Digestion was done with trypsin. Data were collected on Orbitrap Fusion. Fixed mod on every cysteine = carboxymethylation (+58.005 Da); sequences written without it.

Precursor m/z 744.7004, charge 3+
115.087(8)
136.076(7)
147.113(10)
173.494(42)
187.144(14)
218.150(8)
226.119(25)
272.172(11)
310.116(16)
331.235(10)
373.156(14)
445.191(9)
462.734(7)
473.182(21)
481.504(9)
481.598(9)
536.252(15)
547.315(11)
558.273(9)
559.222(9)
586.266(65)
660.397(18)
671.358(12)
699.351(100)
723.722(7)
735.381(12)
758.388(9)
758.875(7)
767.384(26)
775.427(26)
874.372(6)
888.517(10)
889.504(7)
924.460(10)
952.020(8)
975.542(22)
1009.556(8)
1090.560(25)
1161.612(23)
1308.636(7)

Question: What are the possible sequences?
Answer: N[+0.9840]GHYIIPQM[+15.9949]ADSLDLSELAK (highly likely)

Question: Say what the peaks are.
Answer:
136.076,imm(Y)
147.113,y1
218.150,y2
226.119,internal PQ
310.116,b3
331.235,y3
373.156,internal PQM[+15.9949]
462.734,b8^2
473.182,b4
536.252,b9^2
547.315,y5
558.273,a5
559.222,internal PQM[+15.9949]AD
586.266,b5
660.397,y6
671.358,a6
699.351,b6
735.381,y14-CH4SO^2
758.388,y7-NH3
758.875,y14-NH3^2
767.384,y14^2
775.427,y7
888.517,y8
924.460,b8
975.542,y9
1090.560,y10
1161.612,y11
1308.636,y12

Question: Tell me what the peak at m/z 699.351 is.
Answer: The ion at m/z 699.351 is b6, corresponding to the first 6 residues (NGHYII), charge 1+.

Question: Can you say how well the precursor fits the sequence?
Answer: Against the calculated m/z of 744.6999, the error is +0.6 ppm.

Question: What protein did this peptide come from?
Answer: ARF GTPase-activating protein GIT1 (GIT1, Q9Y2X7), residues 243 to 262.